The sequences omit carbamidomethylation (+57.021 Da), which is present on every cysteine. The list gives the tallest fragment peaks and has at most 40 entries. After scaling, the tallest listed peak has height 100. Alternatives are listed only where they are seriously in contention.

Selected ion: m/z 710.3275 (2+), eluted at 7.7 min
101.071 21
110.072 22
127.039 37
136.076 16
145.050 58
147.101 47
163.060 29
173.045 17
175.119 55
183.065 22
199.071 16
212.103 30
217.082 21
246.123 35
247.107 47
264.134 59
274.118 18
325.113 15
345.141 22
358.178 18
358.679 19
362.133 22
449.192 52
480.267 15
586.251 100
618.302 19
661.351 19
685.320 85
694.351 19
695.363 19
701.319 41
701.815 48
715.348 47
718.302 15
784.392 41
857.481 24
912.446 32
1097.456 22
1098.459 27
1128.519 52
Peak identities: 175.119 y1, 449.192 y3, 586.251 y4, 685.320 y5, 784.392 y6, 912.446 y7, 1128.519 y9, 274.118 b2-18, 362.133 b3-17, 718.302 b6-17, 101.071 a1, 264.134 a2, 701.319 prec-18^2+, 701.815 prec-17^2+, 199.071 internal SE-18, 217.082 internal SE, 345.141 internal SEQ, 110.072 imm(H), 136.076 imm(Y)
Top hit: QYSEQVVHNCR
P(correct): 99%
Runners-up: none found
Chemical formula: C58H90N20O20S | Calculated mass: 1418.6361 Da | Precursor error: +3.1 ppm | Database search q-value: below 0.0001 | Protein match: Serine hydroxymethyltransferase (CHLRE_06g293950v5, A0A2K3DQH9) | Location: 331-341 | Organism: Chlamydomonas reinhardtii | Measured neutral mass: 1418.640 Da | Order taken from the database: Q1-Y2, S3-E4, N9-C10

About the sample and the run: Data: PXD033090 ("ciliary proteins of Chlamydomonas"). Sample species: Chlamydomonas reinhardtii. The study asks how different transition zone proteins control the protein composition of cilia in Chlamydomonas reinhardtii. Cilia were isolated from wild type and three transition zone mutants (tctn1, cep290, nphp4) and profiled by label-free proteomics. Recorded for this sample: strain: 21gr (CC-1690, mt+); genotype: wild type; material: cilia. Proteolysis was carried out with trypsin. How were the spectra acquired? On Q Exactive HF, using HCD.